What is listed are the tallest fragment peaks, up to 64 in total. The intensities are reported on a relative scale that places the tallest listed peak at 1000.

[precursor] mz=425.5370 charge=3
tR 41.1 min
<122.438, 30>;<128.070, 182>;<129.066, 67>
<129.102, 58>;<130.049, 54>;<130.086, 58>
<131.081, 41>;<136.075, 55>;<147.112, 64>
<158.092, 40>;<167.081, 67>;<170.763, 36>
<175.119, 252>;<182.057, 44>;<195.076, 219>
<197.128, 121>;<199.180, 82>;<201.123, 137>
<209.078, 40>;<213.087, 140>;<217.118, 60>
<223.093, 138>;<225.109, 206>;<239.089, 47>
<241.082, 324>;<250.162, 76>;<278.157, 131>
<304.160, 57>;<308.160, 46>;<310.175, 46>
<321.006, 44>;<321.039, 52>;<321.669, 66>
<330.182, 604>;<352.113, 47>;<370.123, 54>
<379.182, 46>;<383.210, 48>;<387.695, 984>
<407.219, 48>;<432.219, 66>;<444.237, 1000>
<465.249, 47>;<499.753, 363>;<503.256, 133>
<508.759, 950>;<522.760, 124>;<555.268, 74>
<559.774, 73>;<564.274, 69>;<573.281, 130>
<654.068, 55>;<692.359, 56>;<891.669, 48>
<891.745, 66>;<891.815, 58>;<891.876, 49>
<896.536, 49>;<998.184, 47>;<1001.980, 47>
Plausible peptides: {"EEELDRAQER": "confident, 99%"}
Chemical formula: C50H83N17O22 | Precursor error: -0.5 ppm | Share of listed intensity explained: 61% | Bonds covered: 9 of 9 | Precursor neutral mass: 1273.589 Da | Cleavage: one end was not made by the enzyme | Residues the ladder does not order: none
Peak labels: y1 at 175.119 | y2 at 304.160 | y3 at 432.219 | y4 at 503.256 | y5²⁺ at 330.182 | y6²⁺ at 387.695 | y7²⁺ at 444.237 | y8²⁺ at 508.759 | y9²⁺ at 573.281 | y1-NH3 at 158.092 | y5-NH3²⁺ at 321.669 | y6-NH3²⁺ at 379.182 | y8-H2O²⁺ at 499.753 | y9-H2O²⁺ at 564.274 | b2-H2O at 241.082 | b3-H2O at 370.123

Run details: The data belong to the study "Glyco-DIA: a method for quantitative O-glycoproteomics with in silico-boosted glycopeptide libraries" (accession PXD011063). Source species: Homo sapiens. The sample: material: serum; depletion: top 12 abundant proteins depleted; extract: Jacalin lectin enrichment (T/Tn glycopeptides), high-pH fractionated. Digestion of the proteins employed trypsin. The fragmentation method was HCD, and the measurements were made on Orbitrap Fusion.